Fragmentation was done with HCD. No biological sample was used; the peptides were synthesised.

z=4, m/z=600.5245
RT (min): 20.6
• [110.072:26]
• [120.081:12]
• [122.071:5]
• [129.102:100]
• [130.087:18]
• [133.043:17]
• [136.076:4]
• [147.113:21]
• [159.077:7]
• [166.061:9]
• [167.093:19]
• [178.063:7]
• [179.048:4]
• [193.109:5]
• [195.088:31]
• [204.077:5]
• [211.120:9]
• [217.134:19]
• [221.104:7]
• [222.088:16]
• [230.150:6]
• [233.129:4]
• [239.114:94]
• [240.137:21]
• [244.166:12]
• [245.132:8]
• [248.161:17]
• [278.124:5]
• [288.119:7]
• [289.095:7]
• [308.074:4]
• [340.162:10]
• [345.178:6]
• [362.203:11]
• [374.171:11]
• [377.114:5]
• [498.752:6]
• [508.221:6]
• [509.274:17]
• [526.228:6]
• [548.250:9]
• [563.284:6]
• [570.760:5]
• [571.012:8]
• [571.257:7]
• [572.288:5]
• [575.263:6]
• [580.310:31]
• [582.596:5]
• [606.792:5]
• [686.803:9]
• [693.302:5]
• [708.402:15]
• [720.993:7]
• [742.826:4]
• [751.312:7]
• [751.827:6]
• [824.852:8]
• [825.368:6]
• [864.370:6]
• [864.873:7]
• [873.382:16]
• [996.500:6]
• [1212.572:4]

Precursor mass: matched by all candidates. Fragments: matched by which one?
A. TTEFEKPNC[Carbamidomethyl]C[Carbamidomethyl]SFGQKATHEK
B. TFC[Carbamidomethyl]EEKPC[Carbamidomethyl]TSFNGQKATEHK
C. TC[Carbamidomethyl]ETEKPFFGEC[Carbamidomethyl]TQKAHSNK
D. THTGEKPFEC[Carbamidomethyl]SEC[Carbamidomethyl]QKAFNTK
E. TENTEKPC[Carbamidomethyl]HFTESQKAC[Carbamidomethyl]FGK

Result: D, THTGEKPFEC[Carbamidomethyl]SEC[Carbamidomethyl]QKAFNTK.

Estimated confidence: confident, 99%
Ions assigned: 129.102 [y1-H2O], 239.114 [b2], 580.310 [y5], 110.072 [H immonium], 147.113 [y1], 130.087 [y1-NH3], 133.043 [C(cam) immonium], 248.161 [y2], 509.274 [y4], 873.382 [y14++], 708.402 [y6], 120.081 [F immonium], 374.171 [int(PFE)], 362.203 [y3], 340.162 [b3], 211.120 [a2], 686.803 [y11++], 824.852 [y13++], 289.095 [int(C[Carbamidomethyl]Q)], 720.993 [y18+++], 159.077 [int(TG)], 864.873 [y14-NH3++], 288.119 [int(TGE)], 751.312 [y12++], 221.104 [b2-H2O], 996.500 [y8], 526.228 [b5], 345.178 [y3-NH3], 498.752 [y8++], 563.284 [y5-NH3], 864.370 [y14-H2O++], 508.221 [b5-H2O], 575.263 [y19++++], 230.150 [y2-H2O], 582.596 [y14+++], 377.114 [int(EC[Carbamidomethyl]S)], 606.792 [y10++], 693.302 [b12-H2O++], 1212.572 [y10]